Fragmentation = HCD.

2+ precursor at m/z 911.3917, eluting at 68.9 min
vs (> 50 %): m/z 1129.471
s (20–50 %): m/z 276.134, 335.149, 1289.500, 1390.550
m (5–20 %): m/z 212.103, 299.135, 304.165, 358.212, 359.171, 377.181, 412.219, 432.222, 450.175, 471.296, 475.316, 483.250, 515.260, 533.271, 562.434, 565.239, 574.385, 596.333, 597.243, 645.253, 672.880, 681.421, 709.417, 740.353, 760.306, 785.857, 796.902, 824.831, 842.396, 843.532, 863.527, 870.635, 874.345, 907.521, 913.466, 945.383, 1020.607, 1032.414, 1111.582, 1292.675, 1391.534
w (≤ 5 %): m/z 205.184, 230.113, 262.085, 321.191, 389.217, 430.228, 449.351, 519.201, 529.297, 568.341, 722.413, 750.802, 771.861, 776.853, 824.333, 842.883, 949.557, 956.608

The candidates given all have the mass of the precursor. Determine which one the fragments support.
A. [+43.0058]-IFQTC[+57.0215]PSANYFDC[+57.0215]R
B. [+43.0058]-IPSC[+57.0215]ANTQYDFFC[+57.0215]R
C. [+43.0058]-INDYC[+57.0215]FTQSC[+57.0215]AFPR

Option A. b and y ions matched in the spectrum: 15 for A, 1 for B and 0 for C.

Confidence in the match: 0.90
Identified fragments: 212.10: internal-QT-18 | 230.11: internal-QT | 262.09: internal-TC[+57.0215] | 276.13: internal-FQ | 304.17: b2 | 335.15: y2 | 359.17: internal-FQT-18 | 377.18: internal-FQT | 432.22: b3 | 450.18: y3 | 515.26: b4-18 | 533.27: b4 | 565.24: y9^2 | 597.24: y4 | 645.25: y10^2 | 750.80: y12-18^2 | 760.31: y5 | 824.33: y13-18^2 | 824.83: y13-17^2 | 874.35: y6 | 945.38: y7 | 1032.41: y8 | 1129.47: y9 | 1289.50: y10 | 1390.55: y11